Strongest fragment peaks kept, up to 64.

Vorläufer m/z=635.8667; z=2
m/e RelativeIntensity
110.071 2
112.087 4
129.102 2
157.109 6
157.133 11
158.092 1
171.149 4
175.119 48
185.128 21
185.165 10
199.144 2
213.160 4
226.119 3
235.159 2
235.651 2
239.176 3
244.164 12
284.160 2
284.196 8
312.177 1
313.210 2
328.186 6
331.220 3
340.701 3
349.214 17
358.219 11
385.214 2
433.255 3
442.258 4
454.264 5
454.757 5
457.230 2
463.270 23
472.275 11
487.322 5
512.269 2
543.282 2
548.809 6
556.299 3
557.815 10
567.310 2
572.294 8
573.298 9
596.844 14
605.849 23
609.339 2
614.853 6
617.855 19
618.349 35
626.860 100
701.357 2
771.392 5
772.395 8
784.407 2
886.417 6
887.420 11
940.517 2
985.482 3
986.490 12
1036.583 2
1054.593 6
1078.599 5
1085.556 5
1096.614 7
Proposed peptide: VIDIDLDRRR, 99%
Modifications: none; Theoretical neutral mass: 1269.7153 Da; Cleavages seen: 6 of 9; Protein match: Small ribosomal subunit protein bS1 (rpsA, Q0RPU6); Protein positions: 386-395; Taxon: Frankia alni; Order not fixed by the main ion series: V1-I2, I4-D5, L6-D7
What each peak is: y1 = 175.12, y2 = 331.22, y3 = 487.32, y5++ = 358.22, y7++ = 472.28, b2 = 213.16, b3 = 328.19, b5 = 556.30, b7 = 784.41, b8 = 940.52, b9 = 1096.61, b9++ = 548.81, y1-H2O = 157.11, y1-NH3 = 158.09, y2-H2O = 313.21, y5-H2O++ = 349.21, y7-H2O++ = 463.27, b9-H2O = 1078.60, a2 = 185.17, prec-H2O++ = 626.86, internal IDID = 457.23, immonium R-NH3 = 112.09
Probably mixed in: ALVVDAQPYHR (2+), giving b2 = 185.13, b3 = 284.20, y2 = 312.18, y4 = 572.29, y6 = 771.39, y7 = 886.42, y8 = 985.48

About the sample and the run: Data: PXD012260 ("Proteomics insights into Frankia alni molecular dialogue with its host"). Origin (species): Frankia alni ACN14a. The sample: strain: ACN14a. Enzymatic digestion was performed using trypsin. Analysis was carried out on Q Exactive.